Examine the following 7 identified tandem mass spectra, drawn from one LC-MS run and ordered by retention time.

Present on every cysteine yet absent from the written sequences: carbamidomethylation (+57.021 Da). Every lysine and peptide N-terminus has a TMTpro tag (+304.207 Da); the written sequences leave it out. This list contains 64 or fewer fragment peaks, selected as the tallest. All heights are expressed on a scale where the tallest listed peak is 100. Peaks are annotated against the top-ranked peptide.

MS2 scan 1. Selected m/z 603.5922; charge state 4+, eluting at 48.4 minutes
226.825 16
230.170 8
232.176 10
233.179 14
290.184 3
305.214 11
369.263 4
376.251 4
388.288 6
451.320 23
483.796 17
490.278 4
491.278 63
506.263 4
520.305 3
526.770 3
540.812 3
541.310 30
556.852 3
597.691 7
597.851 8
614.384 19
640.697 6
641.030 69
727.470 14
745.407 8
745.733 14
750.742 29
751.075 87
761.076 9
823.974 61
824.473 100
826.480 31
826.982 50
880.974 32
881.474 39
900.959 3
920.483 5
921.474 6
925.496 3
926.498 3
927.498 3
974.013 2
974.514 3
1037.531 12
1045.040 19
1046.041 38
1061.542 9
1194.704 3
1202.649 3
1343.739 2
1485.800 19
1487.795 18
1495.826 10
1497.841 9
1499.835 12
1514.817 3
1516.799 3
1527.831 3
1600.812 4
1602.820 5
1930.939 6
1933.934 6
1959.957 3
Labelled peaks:
  305.214 intact tag
  376.251 b1
  451.320 y1
  491.278 b2
  526.770 b6²⁺
  614.384 y2
  641.030 y10³⁺
ID: ADFREEANKQYK
How sure: fairly confident, 90%
Mods: only the fixed ones | Chemical formula: C89[13C]21H174N22[15N]6O31 | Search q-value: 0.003 | Order not shown by the fragments: F3-E6, A7-Q10

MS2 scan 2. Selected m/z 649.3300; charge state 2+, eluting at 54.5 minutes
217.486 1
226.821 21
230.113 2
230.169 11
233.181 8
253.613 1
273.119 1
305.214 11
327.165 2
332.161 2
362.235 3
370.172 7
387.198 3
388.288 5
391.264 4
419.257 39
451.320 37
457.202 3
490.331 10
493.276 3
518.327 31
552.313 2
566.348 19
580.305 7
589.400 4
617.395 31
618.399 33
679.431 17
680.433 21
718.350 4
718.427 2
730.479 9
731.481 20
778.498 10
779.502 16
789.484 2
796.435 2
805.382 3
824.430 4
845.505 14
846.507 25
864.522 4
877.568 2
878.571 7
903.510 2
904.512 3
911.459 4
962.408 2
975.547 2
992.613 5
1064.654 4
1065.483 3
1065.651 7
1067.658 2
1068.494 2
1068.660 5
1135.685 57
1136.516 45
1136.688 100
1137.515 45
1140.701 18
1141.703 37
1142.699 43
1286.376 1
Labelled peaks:
  273.119 y2-NH3
  305.214 intact tag
  362.235 b1
  370.172 y3-NH3
  387.198 y3
  457.202 y4-NH3
  493.276 b2
  552.313 a3
  580.305 b3
  718.350 y6
  796.435 a5
  805.382 y7
  824.430 b5
  911.459 b6
ID: GMSPFSPDR
How sure: fairly confident, 90%
Mods: only the fixed ones | Chemical formula: C50[13C]7H89N13[15N]2O17S | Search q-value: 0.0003 | Order not shown by the fragments: P4-F5, P7-R9

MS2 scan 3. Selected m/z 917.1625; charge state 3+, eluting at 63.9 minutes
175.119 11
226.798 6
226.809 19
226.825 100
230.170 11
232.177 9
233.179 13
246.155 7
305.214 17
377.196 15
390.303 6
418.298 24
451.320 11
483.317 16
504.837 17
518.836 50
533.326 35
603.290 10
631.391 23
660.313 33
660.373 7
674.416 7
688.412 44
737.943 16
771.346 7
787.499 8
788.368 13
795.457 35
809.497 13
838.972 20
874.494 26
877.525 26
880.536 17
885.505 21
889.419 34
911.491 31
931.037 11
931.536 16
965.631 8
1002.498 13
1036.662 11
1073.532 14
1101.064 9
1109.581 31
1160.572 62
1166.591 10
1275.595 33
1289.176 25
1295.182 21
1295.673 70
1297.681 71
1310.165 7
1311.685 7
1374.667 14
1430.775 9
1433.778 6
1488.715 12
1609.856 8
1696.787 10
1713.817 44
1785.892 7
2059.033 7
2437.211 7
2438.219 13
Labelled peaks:
  175.119 y1
  246.155 y2
  305.214 intact tag
  377.196 y3
  390.303 a1
  418.298 b1
  483.317 b3²⁺
  518.836 b4²⁺
  533.326 b2
  603.290 y5
  631.391 b6²⁺
  660.313 y6
  688.412 b7²⁺
  737.943 b8²⁺
  771.346 y7-NH3
  788.368 y7
  795.457 b9²⁺
  838.972 b10²⁺
  874.494 b11²⁺
  889.419 y8
  911.491 precursor-NH3³⁺
  931.037 b12²⁺
  931.536 b12²⁺ iso1
  965.631 b3
  1002.498 y9
  1036.662 b4
  1073.532 y10
  1160.572 y11
  1166.591 y19²⁺
  1275.595 y12
  1374.667 y13
  1488.715 y14
  1696.787 y16-NH3
  1713.817 y16
ID: IDKAPQNVDSALTQGPEMAR
How sure: confident, 99%
Mods: only the fixed ones | Chemical formula: C105[13C]14H199N29[15N]4O38S | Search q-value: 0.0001 | Order not shown by the fragments: P5-Q6, P16-E17

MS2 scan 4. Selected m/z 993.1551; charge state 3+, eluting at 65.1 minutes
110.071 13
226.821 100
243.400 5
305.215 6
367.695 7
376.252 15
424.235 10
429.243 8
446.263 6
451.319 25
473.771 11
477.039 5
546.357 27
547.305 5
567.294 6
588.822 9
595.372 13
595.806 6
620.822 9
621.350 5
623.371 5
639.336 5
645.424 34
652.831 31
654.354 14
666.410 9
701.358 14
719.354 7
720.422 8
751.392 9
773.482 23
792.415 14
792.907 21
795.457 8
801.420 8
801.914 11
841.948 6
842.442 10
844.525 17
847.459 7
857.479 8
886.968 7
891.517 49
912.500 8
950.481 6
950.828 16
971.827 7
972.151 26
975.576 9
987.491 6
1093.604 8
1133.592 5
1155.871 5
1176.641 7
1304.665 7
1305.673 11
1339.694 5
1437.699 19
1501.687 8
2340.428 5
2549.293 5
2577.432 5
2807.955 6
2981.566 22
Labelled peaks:
  110.071 Imm-H
  305.215 intact tag
  367.695 b3²⁺
  424.235 b4²⁺
  473.771 b5²⁺
  547.305 b6²⁺
  620.822 b7²⁺
  654.354 y6-CH4SO
  847.459 b4
  971.827 precursor-CH4SO³⁺
  987.491 precursor-NH3³⁺
  1093.604 b6
  1176.641 b7-CH4SO
  1339.694 b8
  1437.699 y13-CH4SO
  1501.687 y13
ID: HYEIVFM[Oxidation]VHPDQSEQVPGM[Oxidation]IER
How sure: fairly confident, 90%
Mods: oxidation on M7 and oxidation on M19 | Chemical formula: C125[13C]7H202N32[15N]2O40S2 | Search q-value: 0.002 | Order not shown by the fragments: H1-E3, P10-R22

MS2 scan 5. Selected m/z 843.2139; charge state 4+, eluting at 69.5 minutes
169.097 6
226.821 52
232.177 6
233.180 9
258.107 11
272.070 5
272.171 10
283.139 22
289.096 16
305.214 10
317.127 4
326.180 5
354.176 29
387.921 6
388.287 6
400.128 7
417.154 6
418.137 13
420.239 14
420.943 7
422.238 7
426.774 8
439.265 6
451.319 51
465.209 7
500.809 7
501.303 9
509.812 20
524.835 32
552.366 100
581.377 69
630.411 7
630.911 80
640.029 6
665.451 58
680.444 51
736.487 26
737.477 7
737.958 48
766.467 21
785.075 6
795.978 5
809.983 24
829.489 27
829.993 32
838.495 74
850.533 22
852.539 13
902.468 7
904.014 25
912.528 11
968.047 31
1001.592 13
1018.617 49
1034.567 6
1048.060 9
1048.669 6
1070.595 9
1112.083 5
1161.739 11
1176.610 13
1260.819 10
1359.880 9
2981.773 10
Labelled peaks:
  169.097 int. PA
  258.107 int. QE
  283.139 int. PAN
  289.096 int. QC
  305.214 intact tag
  317.127 int. GMQ
  354.176 int. PANA
  400.128 int. CQE-H2O
  417.154 int. QCQ
  418.137 int. CQE
  420.239 b1
  426.774 b2²⁺
  451.319 y1
  500.809 y7-H2O²⁺
  501.303 y7-NH3²⁺
  509.812 y7²⁺
  524.835 b4²⁺
  552.366 y2
  581.377 b5²⁺
  630.911 b6²⁺
  665.451 y3
  680.444 b7²⁺
  736.487 y4
  737.958 b8²⁺
  766.467 b9²⁺
  809.983 b10²⁺
  829.489 b11-H2O²⁺
  829.993 b11-H2O²⁺ iso1
  838.495 b11²⁺
  850.533 y5
  852.539 b2
  904.014 b12²⁺
  968.047 b13²⁺
  1001.592 y7-NH3
  1018.617 y7
  1048.060 b14²⁺
  1048.669 b4
  1112.083 b15²⁺
  1161.739 b5
  1176.610 b16²⁺
  1260.819 b6
  1359.880 b7
ID: DKPVIVVDGSGMQCQEPANALTK
How sure: confident, 99%
Mods: only the fixed ones | Chemical formula: C127[13C]21H248N32[15N]6O45S2 | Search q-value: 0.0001 | Order not shown by the fragments: P3-V4, P17-A18

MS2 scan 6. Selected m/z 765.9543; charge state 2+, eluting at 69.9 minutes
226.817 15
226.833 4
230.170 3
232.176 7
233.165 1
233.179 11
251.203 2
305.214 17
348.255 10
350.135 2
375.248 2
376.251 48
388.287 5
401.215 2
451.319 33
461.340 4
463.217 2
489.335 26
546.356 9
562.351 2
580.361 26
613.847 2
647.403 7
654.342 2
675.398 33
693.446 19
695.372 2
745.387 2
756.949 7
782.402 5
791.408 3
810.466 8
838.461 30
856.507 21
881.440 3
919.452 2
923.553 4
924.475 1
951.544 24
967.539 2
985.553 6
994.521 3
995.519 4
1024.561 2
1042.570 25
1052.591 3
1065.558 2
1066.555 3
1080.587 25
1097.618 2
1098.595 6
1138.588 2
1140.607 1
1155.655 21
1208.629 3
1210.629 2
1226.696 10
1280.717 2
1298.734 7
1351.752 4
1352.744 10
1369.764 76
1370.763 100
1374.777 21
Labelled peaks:
  305.214 intact tag
  348.255 a1
  350.135 int. GEY
  376.251 b1
  451.319 y1
  461.340 a2
  463.217 int. LGEY
  489.335 b2
  546.356 b3
  562.351 y2-H2O
  580.361 y2
  647.403 a4
  675.398 b4
  693.446 y3
  756.949 precursor-H2O²⁺
  810.466 a5
  838.461 b5
  856.507 y4
  923.553 a6
  951.544 b6
  967.539 y5-H2O
  985.553 y5
  1024.561 y6-H2O
  1042.570 y6
  1052.591 a7
  1080.587 b7
  1155.655 y7
ID: ALGEYLEK
How sure: confident, 99%
Mods: only the fixed ones | Chemical formula: C58[13C]14H117N11[15N]4O20 | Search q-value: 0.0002 | Order not shown by the fragments: none

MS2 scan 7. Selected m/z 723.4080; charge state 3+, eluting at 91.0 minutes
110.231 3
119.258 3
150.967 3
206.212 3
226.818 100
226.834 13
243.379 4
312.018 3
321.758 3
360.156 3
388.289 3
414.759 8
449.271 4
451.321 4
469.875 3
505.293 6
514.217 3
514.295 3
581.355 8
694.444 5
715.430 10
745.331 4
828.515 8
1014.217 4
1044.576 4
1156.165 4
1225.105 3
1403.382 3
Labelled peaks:
  451.321 y1
  505.293 b2
  715.430 b4
  828.515 b5
ID: AEPLISEM[Oxidation]EAVINK
How sure: fairly confident, 90%
Mods: oxidation on M8 | Chemical formula: C83[13C]14H164N18[15N]4O30S | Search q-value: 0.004 | Order not shown by the fragments: A1-E2, P3-L4, S6-N13

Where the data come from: The enzyme used for digestion was trypsin. Source instrument: Orbitrap Fusion Lumos.